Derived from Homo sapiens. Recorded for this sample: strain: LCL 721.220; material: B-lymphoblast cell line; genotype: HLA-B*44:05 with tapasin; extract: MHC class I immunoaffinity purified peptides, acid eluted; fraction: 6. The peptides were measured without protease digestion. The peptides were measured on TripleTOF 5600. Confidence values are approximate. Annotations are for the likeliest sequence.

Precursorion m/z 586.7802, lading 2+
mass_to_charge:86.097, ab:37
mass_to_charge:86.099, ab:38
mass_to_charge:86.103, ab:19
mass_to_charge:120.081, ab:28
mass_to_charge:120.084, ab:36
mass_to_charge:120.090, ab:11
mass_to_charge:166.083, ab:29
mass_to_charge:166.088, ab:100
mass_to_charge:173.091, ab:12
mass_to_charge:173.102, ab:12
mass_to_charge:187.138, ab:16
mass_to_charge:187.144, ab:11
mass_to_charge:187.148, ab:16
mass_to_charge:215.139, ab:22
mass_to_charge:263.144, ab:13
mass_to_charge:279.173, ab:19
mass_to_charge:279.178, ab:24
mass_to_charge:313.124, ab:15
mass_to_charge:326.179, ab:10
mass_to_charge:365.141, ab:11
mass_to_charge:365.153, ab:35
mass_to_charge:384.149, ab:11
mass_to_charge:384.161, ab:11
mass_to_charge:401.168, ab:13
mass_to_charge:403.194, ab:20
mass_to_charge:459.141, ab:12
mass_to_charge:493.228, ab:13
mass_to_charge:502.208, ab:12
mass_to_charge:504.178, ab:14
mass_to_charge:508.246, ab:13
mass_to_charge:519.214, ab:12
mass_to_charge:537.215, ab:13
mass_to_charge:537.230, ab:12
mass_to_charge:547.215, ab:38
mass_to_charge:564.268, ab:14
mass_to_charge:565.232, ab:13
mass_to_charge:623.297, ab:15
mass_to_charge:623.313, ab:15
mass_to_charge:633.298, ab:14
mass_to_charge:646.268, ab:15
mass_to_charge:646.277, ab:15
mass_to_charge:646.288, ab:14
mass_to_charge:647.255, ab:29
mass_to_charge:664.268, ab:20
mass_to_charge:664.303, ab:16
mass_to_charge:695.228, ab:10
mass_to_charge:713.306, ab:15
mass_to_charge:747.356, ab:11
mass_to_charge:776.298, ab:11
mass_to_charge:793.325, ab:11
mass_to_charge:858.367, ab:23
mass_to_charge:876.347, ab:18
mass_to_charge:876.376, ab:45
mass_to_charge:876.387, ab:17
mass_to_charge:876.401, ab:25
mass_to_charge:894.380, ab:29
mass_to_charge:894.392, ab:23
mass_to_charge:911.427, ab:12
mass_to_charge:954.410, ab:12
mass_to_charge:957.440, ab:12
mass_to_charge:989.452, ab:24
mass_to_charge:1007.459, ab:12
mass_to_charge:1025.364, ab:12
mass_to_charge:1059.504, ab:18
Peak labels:
166.09 y1 +F
279.17 y2 +L
565.23 b5
664.30 b6 +V
793.33 b7 +E
894.38 b8 +T
1007.46 b9 +L
384.15 b4-H2O
547.22 b5-H2O
646.29 b6-H2O
647.26 b6-NH3
776.30 b7-NH3
876.38 b8-H2O
989.45 b9-H2O
173.09 a2
86.10 immonium L/I
120.08 immonium F
Peptide call: AENSYVETLF 99%
Intensity explained: 37%
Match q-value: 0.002
Protein: U3 small nucleolar RNA-interacting protein 2 (RRP9, O43818)
Location: 271-280
Measured neutral mass: 1171.546 Da